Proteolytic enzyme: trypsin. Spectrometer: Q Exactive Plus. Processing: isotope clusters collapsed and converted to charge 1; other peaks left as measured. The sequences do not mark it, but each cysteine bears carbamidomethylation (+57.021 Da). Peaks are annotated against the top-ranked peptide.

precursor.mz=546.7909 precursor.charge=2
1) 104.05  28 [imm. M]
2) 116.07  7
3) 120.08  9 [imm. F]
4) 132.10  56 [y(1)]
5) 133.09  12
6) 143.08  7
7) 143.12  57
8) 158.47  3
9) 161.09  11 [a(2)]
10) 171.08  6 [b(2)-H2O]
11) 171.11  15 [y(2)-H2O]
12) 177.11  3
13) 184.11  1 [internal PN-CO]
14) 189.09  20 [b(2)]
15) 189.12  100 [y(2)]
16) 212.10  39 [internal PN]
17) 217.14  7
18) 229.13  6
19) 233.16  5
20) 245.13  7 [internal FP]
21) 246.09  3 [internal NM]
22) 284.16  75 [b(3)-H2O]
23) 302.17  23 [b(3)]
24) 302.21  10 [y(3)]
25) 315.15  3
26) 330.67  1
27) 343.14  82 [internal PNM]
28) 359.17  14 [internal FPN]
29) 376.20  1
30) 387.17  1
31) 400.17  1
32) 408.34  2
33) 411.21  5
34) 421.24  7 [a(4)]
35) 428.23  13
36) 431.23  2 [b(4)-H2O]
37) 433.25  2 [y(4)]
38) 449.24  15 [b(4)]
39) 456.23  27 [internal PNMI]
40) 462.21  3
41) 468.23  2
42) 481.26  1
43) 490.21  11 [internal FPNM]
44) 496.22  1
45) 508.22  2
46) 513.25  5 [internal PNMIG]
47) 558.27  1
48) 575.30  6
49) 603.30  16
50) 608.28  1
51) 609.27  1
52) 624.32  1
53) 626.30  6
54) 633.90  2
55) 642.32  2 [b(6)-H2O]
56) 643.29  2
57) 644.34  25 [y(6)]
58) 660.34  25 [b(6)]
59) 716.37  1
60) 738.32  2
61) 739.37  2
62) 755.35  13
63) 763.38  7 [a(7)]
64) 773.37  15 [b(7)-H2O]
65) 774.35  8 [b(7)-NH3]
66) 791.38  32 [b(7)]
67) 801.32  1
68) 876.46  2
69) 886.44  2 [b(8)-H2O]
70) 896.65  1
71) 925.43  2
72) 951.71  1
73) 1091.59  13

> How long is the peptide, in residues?
It has 10 residues.

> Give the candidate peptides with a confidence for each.
* STIFPNMIGL | 99%

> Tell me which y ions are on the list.
y1, y2, y3, y4 and y6.